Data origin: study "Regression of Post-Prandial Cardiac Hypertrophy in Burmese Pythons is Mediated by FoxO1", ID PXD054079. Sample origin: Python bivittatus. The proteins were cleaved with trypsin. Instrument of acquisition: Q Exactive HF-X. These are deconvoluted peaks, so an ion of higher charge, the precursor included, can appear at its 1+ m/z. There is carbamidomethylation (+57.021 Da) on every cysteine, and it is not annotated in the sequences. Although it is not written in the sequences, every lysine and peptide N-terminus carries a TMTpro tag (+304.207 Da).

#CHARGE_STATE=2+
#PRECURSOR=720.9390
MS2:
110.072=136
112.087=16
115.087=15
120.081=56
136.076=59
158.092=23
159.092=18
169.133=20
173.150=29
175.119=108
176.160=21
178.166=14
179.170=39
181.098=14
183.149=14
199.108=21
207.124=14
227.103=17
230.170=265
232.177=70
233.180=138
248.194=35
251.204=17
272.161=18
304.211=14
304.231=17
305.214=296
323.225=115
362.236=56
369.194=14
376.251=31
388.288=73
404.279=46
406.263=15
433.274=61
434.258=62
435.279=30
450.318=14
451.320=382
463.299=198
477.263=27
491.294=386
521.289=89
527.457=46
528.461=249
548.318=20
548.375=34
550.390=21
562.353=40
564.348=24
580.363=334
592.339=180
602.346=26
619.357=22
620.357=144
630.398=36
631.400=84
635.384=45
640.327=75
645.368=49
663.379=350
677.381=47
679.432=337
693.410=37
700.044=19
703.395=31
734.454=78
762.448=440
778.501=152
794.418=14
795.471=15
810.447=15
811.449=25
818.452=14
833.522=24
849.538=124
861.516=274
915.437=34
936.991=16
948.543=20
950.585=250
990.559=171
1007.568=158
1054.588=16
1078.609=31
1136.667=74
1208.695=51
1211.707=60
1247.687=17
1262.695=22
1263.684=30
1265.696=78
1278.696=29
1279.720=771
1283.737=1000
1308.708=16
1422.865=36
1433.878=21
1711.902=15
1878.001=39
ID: WTAVVEK
Confidence: 99%
Mods: only the fixed ones | Elemental formula: C55[13C]14H111N11[15N]4O17 | Error: +0.1 ppm | Share of listed intensity explained: 44% | Bond coverage: 6 of 6 | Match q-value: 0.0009 | From protein: Importin-7 isoform X1 (IPO7, A0A9F2NGJ9) | Organism: Python bivittatus
Peak identities:
159.09 imm. W
272.16 int. TAV
305.21 intact tag
451.32 y(1)
463.30 a(1)
491.29 b(1)
562.35 y(2)-H2O
564.35 a(2)
580.36 y(2)
592.34 b(2)
635.38 a(3)
645.37 b(3)-H2O
663.38 b(3)
679.43 y(3)
734.45 a(4)
762.45 b(4)
778.50 y(4)
833.52 a(5)
849.54 y(5)
861.52 b(5)
950.59 y(6)
990.56 b(6)